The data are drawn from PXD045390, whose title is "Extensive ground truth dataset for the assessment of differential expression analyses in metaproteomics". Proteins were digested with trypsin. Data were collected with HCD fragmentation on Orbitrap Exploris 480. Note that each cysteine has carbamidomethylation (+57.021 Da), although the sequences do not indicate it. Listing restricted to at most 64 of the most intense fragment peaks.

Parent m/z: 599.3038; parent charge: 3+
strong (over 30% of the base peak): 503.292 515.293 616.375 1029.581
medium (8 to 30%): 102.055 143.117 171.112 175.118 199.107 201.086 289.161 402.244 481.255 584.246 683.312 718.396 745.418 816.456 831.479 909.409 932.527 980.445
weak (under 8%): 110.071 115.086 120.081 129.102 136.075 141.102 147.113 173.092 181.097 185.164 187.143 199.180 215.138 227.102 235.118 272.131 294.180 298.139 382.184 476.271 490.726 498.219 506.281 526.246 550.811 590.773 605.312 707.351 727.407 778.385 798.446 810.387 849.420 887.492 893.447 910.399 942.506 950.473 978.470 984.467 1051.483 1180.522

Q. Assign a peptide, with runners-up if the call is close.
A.
1) SDPHFVPEAAELTINR (0.99)

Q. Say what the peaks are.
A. 175.118 = y1, 289.161 = y2, 402.244 = y3, 503.292 = y4, 616.375 = y5, 745.418 = y6, 816.456 = y7, 887.492 = y8, 584.246 = b5, 683.312 = b6, 909.409 = b8, 980.445 = b9, 490.726 = b9 2+, 1051.483 = b10, 526.246 = b10 2+, 1180.522 = b11, 272.131 = y2-NH3, 727.407 = y6-H2O, 798.446 = y7-H2O, 298.139 = int(PEA), 382.184 = int(PHF), 481.255 = int(PHFV), 498.219 = int(PEAAE), 707.351 = int(PHFVPE), 102.055 = imm(E), 110.071 = imm(H), 120.081 = imm(F)

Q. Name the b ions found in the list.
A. b5, b6, b8, b9, b10 and b11.